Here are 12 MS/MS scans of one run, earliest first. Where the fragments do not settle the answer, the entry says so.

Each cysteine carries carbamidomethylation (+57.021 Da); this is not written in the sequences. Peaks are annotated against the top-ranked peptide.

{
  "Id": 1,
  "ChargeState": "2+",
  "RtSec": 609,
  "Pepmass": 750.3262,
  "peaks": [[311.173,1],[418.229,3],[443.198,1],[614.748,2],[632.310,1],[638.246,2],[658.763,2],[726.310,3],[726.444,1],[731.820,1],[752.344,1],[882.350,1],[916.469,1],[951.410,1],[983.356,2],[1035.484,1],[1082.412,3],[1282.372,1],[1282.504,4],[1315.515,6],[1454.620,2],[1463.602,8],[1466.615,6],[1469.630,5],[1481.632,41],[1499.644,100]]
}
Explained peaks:
| m/z | ion |
|---|---|
| 1499.64 | precursor |
| 1315.52 | y13 |
| 1282.50 | b13 |
| 418.23 | y4 |
| 1082.41 | b11 |
| 614.75 | y12²⁺ |
| 983.36 | b10 |
| 632.31 | y6 |
| 311.17 | b4-H2O |
Best match: IASGNGSEQDVAEAK plus an aluminium ion in place of three protons (+23.958 Da), site not determined
ID confidence: 40%
Also possible: none found

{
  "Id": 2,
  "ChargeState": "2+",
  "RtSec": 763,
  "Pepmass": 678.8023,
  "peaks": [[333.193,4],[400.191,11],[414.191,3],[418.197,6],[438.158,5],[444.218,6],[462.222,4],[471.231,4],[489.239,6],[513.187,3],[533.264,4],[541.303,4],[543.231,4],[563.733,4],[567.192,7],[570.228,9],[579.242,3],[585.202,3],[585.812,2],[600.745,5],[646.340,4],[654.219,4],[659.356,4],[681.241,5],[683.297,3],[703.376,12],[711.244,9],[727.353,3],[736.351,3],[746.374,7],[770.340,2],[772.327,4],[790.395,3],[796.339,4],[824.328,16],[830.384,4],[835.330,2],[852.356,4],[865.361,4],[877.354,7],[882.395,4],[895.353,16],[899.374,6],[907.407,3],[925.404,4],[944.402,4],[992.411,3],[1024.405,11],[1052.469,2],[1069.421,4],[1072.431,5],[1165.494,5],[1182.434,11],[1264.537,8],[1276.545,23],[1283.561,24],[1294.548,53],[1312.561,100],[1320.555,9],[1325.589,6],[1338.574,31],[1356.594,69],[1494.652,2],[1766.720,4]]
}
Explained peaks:
| m/z | ion |
|---|---|
| 824.33 | b8 |
| 895.35 | b9 |
| 703.38 | y7 |
| 1024.41 | b10 |
| 711.24 | b7 |
| 567.19 | b5 |
| 877.35 | b9-H2O |
| 444.22 | y4-H2O |
| 438.16 | b4 |
| 600.75 | y11²⁺ |
| 1072.43 | y10 |
| 333.19 | y3 |
| 533.26 | y5 |
| 462.22 | y4 |
| 654.22 | b6 |
| 646.34 | y6 |
| 790.40 | y8 |
Best match: GVQEESGLAETGR and an aluminium ion in place of three protons (+23.958 Da), position not fixed by the fragments
ID confidence: 90%
Also possible: none found
Protein match: ATP synthase subunit alpha (PDIGIT_LOCUS2153, A0A9W4U388); Location: 62-74

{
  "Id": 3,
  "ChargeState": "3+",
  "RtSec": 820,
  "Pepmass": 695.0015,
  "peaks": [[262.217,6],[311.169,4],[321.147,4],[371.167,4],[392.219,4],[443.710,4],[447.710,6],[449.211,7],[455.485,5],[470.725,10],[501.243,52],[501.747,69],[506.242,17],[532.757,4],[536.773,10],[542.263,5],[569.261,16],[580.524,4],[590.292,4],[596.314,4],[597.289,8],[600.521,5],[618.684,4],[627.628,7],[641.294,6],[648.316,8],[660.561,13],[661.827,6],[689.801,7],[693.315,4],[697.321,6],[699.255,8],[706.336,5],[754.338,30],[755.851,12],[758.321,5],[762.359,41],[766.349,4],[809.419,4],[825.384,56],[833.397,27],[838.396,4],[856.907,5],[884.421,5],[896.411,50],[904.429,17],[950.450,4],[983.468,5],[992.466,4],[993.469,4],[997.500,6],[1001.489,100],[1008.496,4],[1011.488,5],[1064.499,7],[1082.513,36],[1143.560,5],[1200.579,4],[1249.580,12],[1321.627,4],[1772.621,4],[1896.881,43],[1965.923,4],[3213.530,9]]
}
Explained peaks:
| m/z | ion |
|---|---|
| 1001.49 | y11 |
| 501.24 | y11²⁺ |
| 1896.88 | y24 |
| 762.36 | y8 |
| 1082.51 | b15 |
| 833.40 | y9 |
| 904.43 | y10 |
| 506.24 | y4 |
| 755.85 | y19-NH3²⁺ |
| 536.77 | y12²⁺ |
| 648.32 | y6 |
| 1064.50 | b15-H2O |
| 1143.56 | y13 |
| 1011.49 | b14 |
| 856.91 | y22²⁺ |
| 983.47 | y11-H2O |
| 993.47 | b14-H2O |
| 1321.63 | b18 |
| 443.71 | y10-H2O²⁺ |
| 311.17 | AAPA internal |
| 1200.58 | y14 |
Best match: SVPSGGAGAAAGGAAPAAGGAAEETK
ID confidence: 90%
Also possible: none found
Formula: C85H139N27O34; Calculated mass: 2081.9978 Da; Precursor error: -7.2 ppm; Protein match: 60S acidic ribosomal protein P2 (PDIGIT_LOCUS2329, A0A9W4U5P8); Location: 64-89; Termini: one end was not made by the enzyme

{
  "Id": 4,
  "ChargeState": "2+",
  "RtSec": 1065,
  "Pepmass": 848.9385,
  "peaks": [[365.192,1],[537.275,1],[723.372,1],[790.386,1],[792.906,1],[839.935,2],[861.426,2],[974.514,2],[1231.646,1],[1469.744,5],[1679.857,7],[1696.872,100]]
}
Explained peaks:
| m/z | ion |
|---|---|
| 1696.87 | precursor |
| 1469.74 | y15 |
| 839.94 | precursor-H2O²⁺ |
| 861.43 | y9 |
| 974.51 | y10 |
| 537.28 | b5 |
| 723.37 | b7 |
| 365.19 | b3 |
| 790.39 | y8 |
| 1231.65 | y13 |
Best match: INHTASVLAGESGALEK
ID confidence: 90%
Also possible: none found
Formula: C72H121N21O26; Calculated mass: 1695.8792 Da; Precursor error: -9.8 ppm; Protein match: HMG box domain-containing protein (PDIGIT_LOCUS12421, A0A9W4UPV2); Location: 59-75; Termini: one end was not made by the enzyme

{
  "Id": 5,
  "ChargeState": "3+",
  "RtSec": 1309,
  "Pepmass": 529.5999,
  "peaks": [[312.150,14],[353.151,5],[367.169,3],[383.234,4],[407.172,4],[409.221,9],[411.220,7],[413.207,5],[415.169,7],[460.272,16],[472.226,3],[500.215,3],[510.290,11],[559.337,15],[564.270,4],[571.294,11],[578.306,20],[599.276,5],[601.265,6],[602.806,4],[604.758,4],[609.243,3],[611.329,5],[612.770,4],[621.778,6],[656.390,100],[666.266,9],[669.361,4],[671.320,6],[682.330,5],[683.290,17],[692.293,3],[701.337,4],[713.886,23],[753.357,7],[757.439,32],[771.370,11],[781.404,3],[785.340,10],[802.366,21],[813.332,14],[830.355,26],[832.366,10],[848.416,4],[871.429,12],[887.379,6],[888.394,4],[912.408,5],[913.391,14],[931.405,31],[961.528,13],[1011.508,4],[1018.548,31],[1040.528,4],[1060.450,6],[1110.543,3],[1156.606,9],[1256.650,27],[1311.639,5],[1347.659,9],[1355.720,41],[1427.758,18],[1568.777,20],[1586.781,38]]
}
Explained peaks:
| m/z | ion |
|---|---|
| 656.39 | y6 |
| 1355.72 | y13 |
| 1586.78 | precursor |
| 757.44 | y7 |
| 931.41 | b9 |
| 1018.55 | y10 |
| 1256.65 | y12 |
| 830.36 | b8 |
| 713.89 | y14²⁺ |
| 578.31 | y11²⁺ |
| 683.29 | b7 |
| 460.27 | y4 |
| 559.34 | y5 |
| 913.39 | b9-H2O |
| 961.53 | y9 |
| 510.29 | PVDVV internal |
| 411.22 | PVDV internal |
| 621.78 | b12²⁺ |
| 671.32 | b13²⁺ |
| 353.15 | THGG internal |
| 564.27 | b11²⁺ |
| 612.77 | b12-H2O²⁺ |
| 669.36 | y13-H2O²⁺ |
Best match: CAVTHGGFTPVDVVK
ID confidence: 99%
Also possible: none found
Formula: C70H111N19O21S; Calculated mass: 1585.7923 Da; Precursor error: -9.1 ppm; Protein match: Mitochondrial phosphate carrier protein (PDIGIT_LOCUS9679, A0A9W4XT27); Location: 47-61; Termini: one end was not made by the enzyme

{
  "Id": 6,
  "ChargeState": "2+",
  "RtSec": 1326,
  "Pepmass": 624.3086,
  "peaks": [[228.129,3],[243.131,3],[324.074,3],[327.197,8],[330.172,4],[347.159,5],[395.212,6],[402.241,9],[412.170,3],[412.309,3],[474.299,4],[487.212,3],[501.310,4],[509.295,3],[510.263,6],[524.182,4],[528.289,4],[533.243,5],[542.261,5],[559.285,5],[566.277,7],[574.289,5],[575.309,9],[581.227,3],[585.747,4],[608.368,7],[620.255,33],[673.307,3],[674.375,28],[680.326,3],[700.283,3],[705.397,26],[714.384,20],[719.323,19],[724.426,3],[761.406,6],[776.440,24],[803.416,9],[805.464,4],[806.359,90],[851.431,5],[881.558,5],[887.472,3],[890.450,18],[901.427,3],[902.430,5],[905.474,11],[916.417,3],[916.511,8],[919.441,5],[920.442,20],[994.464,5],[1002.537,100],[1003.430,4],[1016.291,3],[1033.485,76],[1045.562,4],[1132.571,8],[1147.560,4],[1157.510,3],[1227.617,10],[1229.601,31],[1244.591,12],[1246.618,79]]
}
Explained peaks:
| m/z | ion |
|---|---|
| 1002.54 | y10 |
| 705.40 | y7 |
| 776.44 | y8 |
| 905.47 | y9 |
| 402.24 | y4 |
| 327.20 | VVGA internal |
| 559.29 | y11²⁺ |
| 501.31 | y5 |
| 887.47 | y9-H2O |
| 581.23 | b6-H2O |
Best match: EN[+0.9840]PEAGFVVGAR with an M+1 precursor
ID confidence: 60%
Also possible: ENPEAGFVVGAR with an M+2 precursor, 30%
Protein match: Uncharacterized protein (PDIGIT_LOCUS2500, A0A9W4XF69); Location: 129-140

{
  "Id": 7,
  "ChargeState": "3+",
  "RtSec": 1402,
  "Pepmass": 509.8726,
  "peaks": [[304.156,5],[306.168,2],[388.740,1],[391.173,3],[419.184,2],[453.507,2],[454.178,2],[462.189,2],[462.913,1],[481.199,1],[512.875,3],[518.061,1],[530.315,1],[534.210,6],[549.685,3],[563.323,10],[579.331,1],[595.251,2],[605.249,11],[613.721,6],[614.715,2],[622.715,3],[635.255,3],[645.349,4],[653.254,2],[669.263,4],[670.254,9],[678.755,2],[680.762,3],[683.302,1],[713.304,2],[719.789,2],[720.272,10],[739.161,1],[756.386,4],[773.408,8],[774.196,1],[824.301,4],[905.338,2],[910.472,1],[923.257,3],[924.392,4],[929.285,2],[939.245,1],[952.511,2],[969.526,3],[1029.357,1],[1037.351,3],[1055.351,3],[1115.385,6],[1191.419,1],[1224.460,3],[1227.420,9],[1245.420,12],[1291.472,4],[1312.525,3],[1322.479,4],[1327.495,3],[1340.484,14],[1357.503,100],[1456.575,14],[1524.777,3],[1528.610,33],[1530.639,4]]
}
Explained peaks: none made
Best match: no peptide assigned

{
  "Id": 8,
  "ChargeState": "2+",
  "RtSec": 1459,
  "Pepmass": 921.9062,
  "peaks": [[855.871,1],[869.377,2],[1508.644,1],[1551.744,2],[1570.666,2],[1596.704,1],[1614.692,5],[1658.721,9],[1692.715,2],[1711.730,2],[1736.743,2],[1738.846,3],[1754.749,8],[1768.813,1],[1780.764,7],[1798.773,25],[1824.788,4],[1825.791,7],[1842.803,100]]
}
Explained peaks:
| m/z | ion |
|---|---|
| 1842.80 | precursor |
| 1754.75 | y16-NH3 |
Best match: ANPSTTVITESADISQR, carrying an iron(III) ion in place of three protons (+52.911 Da) at an undetermined site
ID confidence: 25%
Also possible: none found

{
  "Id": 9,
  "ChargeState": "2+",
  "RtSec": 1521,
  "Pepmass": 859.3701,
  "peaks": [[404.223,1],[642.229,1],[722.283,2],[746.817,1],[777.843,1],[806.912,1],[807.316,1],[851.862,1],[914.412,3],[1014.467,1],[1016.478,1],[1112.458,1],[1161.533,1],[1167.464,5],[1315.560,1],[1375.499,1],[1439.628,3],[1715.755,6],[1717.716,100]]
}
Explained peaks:
| m/z | ion |
|---|---|
| 1717.72 | precursor |
| 1439.63 | y12 |
| 722.28 | b12²⁺ |
| 1112.46 | b9 |
| 1014.47 | y9 |
| 1161.53 | y10 |
| 777.84 | y13²⁺ |
Best match: YDYDFTHGLSDEQK
ID confidence: 90%
Also possible: none found
Formula: C76H104N18O28; Calculated mass: 1716.7267 Da; Precursor error: -0.6 ppm; Protein match: Beta-hexosaminidase (PDIGIT_LOCUS11909, A0A9W4UMM9); Location: 501-514; Termini: one end was not made by the enzyme

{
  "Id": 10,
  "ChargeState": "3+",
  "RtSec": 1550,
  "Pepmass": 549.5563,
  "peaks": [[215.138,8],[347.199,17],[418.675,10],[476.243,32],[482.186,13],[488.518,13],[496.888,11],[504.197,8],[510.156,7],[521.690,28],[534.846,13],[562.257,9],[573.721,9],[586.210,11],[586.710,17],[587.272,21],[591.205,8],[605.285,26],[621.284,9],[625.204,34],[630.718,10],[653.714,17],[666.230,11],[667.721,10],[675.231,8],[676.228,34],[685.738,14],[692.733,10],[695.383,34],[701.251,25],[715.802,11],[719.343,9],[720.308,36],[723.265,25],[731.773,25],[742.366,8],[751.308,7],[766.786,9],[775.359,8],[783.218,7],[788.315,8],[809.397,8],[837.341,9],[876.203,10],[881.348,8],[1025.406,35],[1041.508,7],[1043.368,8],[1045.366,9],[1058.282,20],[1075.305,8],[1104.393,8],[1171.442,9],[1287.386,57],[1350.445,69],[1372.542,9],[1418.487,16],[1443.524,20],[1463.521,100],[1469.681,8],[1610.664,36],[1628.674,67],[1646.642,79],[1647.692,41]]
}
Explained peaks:
| m/z | ion |
|---|---|
| 1646.64 | precursor |
| 720.31 | y6 |
| 476.24 | y4 |
| 605.29 | y5 |
| 723.27 | y12-NH3²⁺ |
| 731.77 | y12²⁺ |
| 587.27 | y5-H2O |
| 347.20 | y3 |
| 666.23 | y11-H2O²⁺ |
| 675.23 | y11²⁺ |
| 788.32 | y13²⁺ |
Best match: AILTLSDCDEETAR with an iron(III) ion in place of three protons (+52.911 Da); the site is not settled
ID confidence: 90%
Also possible: none found
Protein match: Plasma membrane ATPase (PDIGIT_LOCUS4221, A0A9W4U9B9); Location: 538-551

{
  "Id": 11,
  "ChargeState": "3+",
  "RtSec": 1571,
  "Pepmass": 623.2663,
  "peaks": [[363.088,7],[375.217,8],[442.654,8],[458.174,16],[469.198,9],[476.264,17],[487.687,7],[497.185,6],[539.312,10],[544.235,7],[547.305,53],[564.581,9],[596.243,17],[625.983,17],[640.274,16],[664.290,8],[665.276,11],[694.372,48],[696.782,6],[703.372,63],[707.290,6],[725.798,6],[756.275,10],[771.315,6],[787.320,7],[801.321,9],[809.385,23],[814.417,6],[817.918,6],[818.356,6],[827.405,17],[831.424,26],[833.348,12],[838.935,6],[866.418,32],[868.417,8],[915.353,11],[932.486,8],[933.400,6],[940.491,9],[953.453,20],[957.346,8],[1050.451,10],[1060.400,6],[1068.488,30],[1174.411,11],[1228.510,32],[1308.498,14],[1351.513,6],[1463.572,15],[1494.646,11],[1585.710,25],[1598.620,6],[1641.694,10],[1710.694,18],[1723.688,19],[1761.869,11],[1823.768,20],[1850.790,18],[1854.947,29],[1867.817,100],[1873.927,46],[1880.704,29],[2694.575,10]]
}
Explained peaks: none made
Best match: none found

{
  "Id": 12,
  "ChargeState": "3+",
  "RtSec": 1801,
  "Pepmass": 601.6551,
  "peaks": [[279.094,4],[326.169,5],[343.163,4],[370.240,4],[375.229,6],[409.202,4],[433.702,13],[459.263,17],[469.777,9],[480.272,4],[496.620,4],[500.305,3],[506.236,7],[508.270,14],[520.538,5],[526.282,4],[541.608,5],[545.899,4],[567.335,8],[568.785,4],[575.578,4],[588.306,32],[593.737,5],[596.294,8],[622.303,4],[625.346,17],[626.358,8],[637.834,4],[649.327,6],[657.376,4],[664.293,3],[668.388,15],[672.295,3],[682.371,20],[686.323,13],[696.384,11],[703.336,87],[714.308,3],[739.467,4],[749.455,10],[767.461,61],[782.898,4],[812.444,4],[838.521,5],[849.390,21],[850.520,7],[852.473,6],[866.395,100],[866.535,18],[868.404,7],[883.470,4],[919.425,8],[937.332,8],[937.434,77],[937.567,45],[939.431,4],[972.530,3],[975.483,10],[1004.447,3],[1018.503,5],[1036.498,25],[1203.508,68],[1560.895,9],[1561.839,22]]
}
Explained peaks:
| m/z | ion |
|---|---|
| 866.40 | y7 |
| 703.34 | y6 |
| 937.43 | y8 |
| 767.46 | b7 |
| 937.57 | b9 |
| 588.31 | y5 |
| 1036.50 | y9 |
| 866.54 | b8 |
| 459.26 | y4 |
| 668.39 | b6 |
| 433.70 | y7²⁺ |
| 749.46 | b7-H2O |
| 919.43 | y8-H2O |
| 375.23 | b7-H2O²⁺ |
| 326.17 | PLD internal |
| 526.28 | PLDTV internal |
| 739.47 | a7 |
| 343.16 | y6-H2O²⁺ |
| 279.09 | YD internal |
Best match: LKPLDTVVAYDEGNLR
ID confidence: 90%
Also possible: none found
Formula: C80H131N21O26; Calculated mass: 1801.9574 Da; Precursor error: -7.7 ppm; Protein match: NAD(P)-binding protein (PDIGIT_LOCUS2719, A0A9W4XR56); Location: 133-148; Termini: one end was not made by the enzyme

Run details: This one is from Periconia digitata. Sample details: strain: Y3 (CNCM I-4278); material: mycelium. Protease: trypsin. The mass spectrometer was timsTOF Pro.